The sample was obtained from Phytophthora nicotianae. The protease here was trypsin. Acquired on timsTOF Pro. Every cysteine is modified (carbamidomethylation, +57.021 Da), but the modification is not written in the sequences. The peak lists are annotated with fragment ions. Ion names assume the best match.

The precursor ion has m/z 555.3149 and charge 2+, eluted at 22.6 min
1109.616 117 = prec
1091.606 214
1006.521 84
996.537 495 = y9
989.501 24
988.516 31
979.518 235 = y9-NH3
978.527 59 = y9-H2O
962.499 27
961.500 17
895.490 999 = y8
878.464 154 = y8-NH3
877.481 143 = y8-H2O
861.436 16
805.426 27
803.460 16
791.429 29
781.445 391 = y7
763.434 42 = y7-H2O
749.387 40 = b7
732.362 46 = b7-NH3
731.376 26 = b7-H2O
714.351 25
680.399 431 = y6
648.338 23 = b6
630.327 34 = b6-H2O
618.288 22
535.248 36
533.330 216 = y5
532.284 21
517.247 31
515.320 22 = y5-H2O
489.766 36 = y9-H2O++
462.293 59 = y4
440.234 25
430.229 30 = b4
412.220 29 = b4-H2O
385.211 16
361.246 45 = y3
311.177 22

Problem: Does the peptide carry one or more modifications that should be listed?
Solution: The answer is no.

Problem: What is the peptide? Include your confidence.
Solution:
* LTNTFATLTK [99%]

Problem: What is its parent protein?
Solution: Tenascin-N (AM587_10006503, A0A0W8DZG7), residues 1072 to 1081.

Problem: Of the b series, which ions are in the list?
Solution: b4, b6 and b7.

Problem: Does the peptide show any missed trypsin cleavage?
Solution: None present.